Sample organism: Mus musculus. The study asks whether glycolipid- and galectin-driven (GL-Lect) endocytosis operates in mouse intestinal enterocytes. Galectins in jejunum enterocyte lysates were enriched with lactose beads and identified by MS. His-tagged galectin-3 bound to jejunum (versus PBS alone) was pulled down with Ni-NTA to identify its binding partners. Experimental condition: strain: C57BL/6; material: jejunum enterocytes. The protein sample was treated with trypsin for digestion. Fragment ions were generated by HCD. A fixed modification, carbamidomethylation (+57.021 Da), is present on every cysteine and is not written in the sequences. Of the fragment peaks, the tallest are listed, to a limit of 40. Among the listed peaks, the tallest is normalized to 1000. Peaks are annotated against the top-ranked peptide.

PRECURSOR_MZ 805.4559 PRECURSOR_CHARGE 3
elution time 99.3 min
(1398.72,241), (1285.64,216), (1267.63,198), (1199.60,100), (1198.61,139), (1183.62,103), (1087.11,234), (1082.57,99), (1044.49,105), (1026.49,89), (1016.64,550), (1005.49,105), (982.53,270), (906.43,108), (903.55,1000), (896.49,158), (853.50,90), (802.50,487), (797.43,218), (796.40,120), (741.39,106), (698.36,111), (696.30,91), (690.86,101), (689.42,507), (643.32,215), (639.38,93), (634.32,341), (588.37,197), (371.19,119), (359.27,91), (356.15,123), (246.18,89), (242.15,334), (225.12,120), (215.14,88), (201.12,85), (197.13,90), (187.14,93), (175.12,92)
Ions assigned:
246.18	y2+ +VK
359.27	y3+ +L
588.37	y5+ +TQ
689.42	y6+ +T
802.50	y7+ +L
903.55	y8+ +T
1016.64	y9+ +L
1087.11	y19++
242.15	b2+ +LQ
371.19	b3+ +E
982.53	b8+
1198.61	b10+ +SE
1285.64	b11+ +S
643.32	b11++
1398.72	b12+ +L
225.12	b2-NH3+
1267.63	b11-H2O+
634.32	b11-H2O++
690.86	b12-H2O++
187.14	int LT-CO
197.13	int LT-H2O
201.12	int SL
215.14	int LT
Leading candidate: LQELNRVESESLLTLTTQLVK
ID confidence: 0.99
Elemental formula: C105H184N28O36; Bonds covered: 12 of 20; Species: Mus musculus